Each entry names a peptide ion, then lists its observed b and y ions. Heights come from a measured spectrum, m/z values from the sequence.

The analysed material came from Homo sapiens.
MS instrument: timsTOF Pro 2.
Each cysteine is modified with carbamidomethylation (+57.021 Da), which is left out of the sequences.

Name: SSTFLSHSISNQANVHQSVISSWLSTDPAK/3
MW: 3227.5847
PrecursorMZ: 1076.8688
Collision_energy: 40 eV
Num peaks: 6
430.230 87 y4
623.304 66 b6
645.310 48 b12++
1091.548 67 y20++
1306.149 100 b24++
1518.780 58 y14

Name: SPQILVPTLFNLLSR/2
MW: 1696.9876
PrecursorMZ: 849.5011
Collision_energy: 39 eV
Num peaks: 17
313.151 30 b3
375.235 35 y3
426.235 23 b4
488.319 24 y4
539.319 82 b5
602.362 30 y5
638.387 100 b6
735.440 10 b7
749.430 18 y6
836.488 30 b8
949.572 25 b9
963.562 23 y8
1060.615 42 y9
1159.683 28 y10
1272.767 18 y11
1385.851 19 y12
1513.910 18 y13

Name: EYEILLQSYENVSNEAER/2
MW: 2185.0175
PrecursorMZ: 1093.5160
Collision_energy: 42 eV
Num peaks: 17
422.156 100 b3
504.241 72 y4
535.240 49 b4
618.284 69 y5
648.324 68 b5
705.316 33 y6
761.408 46 b6
804.385 38 y7
889.467 55 b7
918.428 45 y8
976.499 50 b8
1047.470 43 y9
1210.533 38 y10
1268.604 8 b10
1297.566 22 y11
1425.624 52 y12
1481.716 54 b12

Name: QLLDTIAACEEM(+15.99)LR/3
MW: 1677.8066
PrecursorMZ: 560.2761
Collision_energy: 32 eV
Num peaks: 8
462.699 72 y7++
571.309 100 b5
684.393 35 b6
719.339 81 y12++
755.430 45 b7
924.391 58 y7
995.428 24 y8
1108.513 30 y9

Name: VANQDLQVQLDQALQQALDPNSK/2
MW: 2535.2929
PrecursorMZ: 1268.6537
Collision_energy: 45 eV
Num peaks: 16
348.188 54 y3
413.214 52 b4
445.241 100 y4
560.267 41 y5
641.325 50 b6
673.352 45 y6
744.389 21 y7
769.384 38 b7
868.452 56 b8
996.511 50 b9
1000.506 33 y9
1109.595 56 b10
1113.590 9 y10
1184.627 21 y11
1312.686 22 y12
1427.713 80 y13

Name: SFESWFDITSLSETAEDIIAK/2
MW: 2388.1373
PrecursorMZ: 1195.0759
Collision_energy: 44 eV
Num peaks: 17
331.234 44 y3
364.150 42 b3
559.345 100 y5
637.262 44 b5
688.388 32 y6
784.330 25 b6
860.472 33 y8
899.357 22 b7
1012.441 66 b8
1076.547 52 y10
1113.489 61 b9
1189.631 48 y11
1200.521 9 b10
1276.663 22 y12
1313.605 21 b11
1377.711 43 y13
1605.822 24 y15

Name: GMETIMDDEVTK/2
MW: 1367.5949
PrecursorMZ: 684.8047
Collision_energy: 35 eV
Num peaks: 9
318.112 62 b3
419.159 100 b4
532.244 71 b5
591.298 49 y5
706.325 59 y6
837.366 51 y7
950.450 66 y8
1051.498 59 y9
1180.540 78 y10

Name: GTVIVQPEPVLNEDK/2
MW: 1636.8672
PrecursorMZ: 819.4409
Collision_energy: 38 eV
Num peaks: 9
371.229 100 b4
470.297 82 b5
505.225 46 y4
598.356 37 b6
814.430 36 y7
824.451 46 b8
1040.526 60 y9
1168.584 9 y10
1267.653 56 y11

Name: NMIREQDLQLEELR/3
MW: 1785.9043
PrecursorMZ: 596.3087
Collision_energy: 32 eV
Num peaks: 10
288.203 71 y2
515.276 13 b4
546.288 100 y4
644.318 99 b5
659.372 85 y5
771.418 82 y12++
787.431 78 y6
887.404 83 b7
900.515 50 y7
1000.488 12 b8

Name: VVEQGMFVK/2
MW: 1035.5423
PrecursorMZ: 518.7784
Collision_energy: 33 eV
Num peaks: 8
328.187 61 b3
393.250 100 y3
524.290 22 y4
581.312 48 y5
709.370 33 y6
838.413 65 y7
890.444 41 b8
937.481 68 y8

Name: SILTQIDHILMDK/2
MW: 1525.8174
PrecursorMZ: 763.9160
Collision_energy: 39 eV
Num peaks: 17
314.207 83 b3
393.180 59 y3
506.264 91 y4
543.314 100 b5
619.348 45 y5
756.407 48 y6
771.425 67 b7
871.434 42 y7
908.484 18 b8
984.518 38 y8
1021.568 15 b9
1112.577 50 y9
1134.652 18 b10
1213.625 8 y10
1265.692 22 b11
1326.709 36 y11
1380.719 22 b12